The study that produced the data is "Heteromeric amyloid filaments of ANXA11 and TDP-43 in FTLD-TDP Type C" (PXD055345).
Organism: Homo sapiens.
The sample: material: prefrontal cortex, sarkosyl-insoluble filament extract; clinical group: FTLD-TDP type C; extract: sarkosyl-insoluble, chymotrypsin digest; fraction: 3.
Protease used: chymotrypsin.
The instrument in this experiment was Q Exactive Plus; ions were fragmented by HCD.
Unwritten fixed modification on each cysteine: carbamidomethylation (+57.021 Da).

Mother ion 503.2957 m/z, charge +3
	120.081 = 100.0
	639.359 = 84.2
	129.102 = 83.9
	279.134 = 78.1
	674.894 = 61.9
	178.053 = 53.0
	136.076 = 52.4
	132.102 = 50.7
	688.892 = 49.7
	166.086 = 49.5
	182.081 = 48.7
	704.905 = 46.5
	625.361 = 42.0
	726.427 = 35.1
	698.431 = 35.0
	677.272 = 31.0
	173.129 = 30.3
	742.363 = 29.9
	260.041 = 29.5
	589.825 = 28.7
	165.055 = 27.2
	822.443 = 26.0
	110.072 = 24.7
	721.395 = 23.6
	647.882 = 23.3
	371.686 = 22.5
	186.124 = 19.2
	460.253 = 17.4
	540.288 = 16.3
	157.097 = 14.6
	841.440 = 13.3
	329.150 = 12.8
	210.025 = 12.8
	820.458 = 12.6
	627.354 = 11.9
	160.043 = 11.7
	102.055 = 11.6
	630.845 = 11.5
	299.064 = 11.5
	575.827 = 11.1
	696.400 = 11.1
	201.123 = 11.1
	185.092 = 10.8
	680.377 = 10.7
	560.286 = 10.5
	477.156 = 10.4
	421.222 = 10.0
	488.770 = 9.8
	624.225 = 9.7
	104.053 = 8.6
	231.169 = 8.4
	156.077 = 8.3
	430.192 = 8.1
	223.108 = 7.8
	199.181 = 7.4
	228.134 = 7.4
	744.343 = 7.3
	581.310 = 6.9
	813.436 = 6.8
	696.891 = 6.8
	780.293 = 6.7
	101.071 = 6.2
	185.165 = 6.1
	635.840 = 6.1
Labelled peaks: y(1) 132.102; y(2) 231.169; y(11)(2+) 647.882; y(12)(2+) 704.905; b(9)(2+) 540.288; b(10)(2+) 589.825; b(11)(2+) 639.359; b(12)(2+) 688.892; b(10)-NH3(2+) 581.310; b(11)-NH3(2+) 630.845; b(12)-NH3(2+) 680.377; a(2) 186.124; imm. Q 101.071; imm. E 102.055
Sequence: VNERQPQARVVVL 99%
PTMs: none | Matched intensity: 24% | Bond coverage: 6 of 12 | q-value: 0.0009 | From protein: Platelet-activating factor acetylhydrolase IB subunit alpha1 (PAFAH1B3, Q15102) | Residues: 124-136 | Taxon: Homo sapiens | Precursor neutral mass: 1506.865 Da